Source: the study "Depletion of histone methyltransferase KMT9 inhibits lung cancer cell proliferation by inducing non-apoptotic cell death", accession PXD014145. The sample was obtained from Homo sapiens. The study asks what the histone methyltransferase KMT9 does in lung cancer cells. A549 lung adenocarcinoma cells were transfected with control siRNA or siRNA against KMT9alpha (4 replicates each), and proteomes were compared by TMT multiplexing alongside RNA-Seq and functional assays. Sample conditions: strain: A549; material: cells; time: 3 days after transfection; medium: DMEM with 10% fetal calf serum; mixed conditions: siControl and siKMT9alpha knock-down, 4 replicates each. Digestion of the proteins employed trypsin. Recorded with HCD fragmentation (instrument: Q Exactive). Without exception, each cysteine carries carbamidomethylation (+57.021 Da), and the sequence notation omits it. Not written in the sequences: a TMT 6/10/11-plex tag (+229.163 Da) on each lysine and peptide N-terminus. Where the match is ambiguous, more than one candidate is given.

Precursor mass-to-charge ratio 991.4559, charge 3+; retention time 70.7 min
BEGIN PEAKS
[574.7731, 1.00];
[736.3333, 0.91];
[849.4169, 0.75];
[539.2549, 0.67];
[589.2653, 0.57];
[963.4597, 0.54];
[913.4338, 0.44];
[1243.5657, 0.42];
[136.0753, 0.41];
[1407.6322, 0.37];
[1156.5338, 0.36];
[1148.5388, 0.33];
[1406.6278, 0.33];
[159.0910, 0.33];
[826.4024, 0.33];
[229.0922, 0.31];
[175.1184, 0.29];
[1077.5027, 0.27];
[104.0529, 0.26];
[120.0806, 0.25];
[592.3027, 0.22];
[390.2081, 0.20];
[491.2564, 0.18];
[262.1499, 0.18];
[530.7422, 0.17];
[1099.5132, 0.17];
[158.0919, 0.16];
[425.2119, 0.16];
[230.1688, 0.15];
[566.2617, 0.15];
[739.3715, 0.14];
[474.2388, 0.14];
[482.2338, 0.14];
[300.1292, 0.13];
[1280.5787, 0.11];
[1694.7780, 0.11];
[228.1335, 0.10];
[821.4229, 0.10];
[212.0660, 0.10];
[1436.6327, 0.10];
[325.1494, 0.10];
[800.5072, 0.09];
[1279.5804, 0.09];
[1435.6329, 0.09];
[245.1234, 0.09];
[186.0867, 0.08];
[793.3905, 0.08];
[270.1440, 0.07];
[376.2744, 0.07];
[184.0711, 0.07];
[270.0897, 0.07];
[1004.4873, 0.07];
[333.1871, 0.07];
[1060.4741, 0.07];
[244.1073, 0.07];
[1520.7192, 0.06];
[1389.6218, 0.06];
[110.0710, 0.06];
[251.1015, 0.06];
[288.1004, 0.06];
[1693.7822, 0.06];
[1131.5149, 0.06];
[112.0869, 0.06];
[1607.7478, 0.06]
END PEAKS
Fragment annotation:
175.1184  y1+
262.1499  y2+
333.1871  y3+
390.2081  y4+
491.2564  y5+
592.3027  y6+
739.3715  y7+
826.4024  y8+
913.4338  y9+
1099.5132  y10+
1156.5338  y11+
1243.5657  y12+
1406.6278  y13+
1693.7822  y16+
474.2388  b2+
589.2653  b3+
736.3333  b4+
849.4169  b5+
963.4597  b6+
1077.5027  b7+
1148.5388  b8+
1279.5804  b9+
158.0919  y1-NH3+
245.1234  y2-NH3+
1060.4741  b7-NH3+
1131.5149  b8-NH3+
1435.6329  b11-H2O+
821.4229  a5+
186.0867  int NA
228.1335  int LN
229.0922  int NN
244.1073  int GW
251.1015  int YS
300.1292  int NNA
104.0529  imm(M)
112.0869  imm(R-NH3)
120.0806  imm(F)
136.0753  imm(Y)
159.0910  imm(W)
230.1688  intact tag
1280.5787  b9+ M+1
1407.6322  y13+ M+1
1436.6327  b11-H2O+ M+1
1694.7780  y16+ M+1
Peptide call: EDDFLNNAMSSLYSGWSSFTTGASR, 0.99
PTMs: only the fixed ones
Formula: C126[13C]4H191N32[15N]O45S
Theoretical neutral mass: 2971.3497 Da
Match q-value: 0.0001
Species: Homo sapiens
Observed mass: 2971.346 Da
Residues whose order the peaks leave open: E1-D2, S10-L12